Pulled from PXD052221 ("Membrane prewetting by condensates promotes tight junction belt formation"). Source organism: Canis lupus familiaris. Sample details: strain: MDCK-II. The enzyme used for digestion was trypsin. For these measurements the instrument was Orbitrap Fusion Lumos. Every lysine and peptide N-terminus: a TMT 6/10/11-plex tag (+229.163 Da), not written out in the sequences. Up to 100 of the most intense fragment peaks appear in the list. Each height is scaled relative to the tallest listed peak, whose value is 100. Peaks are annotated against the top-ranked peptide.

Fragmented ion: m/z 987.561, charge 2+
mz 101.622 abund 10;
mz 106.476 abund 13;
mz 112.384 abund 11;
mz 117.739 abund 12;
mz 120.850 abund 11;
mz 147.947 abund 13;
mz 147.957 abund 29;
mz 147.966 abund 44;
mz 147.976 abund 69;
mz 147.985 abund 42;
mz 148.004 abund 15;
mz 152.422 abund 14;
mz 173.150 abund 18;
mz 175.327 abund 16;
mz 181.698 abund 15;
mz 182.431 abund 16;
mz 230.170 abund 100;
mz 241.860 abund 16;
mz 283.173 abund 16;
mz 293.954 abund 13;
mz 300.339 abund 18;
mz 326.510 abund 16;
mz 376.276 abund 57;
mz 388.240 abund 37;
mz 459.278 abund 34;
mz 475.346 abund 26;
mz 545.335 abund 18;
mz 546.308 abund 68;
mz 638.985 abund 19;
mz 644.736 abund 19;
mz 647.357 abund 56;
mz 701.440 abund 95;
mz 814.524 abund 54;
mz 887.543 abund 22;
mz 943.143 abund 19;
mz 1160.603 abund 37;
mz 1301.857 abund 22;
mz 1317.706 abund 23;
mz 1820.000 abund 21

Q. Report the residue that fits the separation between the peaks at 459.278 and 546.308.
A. A gap of 87.030 fits serine (S), residue mass 87.032.

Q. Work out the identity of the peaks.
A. 230.170 whole tag, 376.276 y1, 388.240 b2, 459.278 b3, 475.346 y2, 546.308 b4, 647.357 b5, 701.440 y4, 814.524 y5, 1160.603 b10

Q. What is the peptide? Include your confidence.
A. SAASTPTSLDLPEVK
Confidence: secure, 99%
Competing matches: none

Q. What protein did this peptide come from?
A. Nucleolar protein 1 (NOP2, A0A8I3Q5B1), residues 604 to 618.

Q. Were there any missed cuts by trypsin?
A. No, none.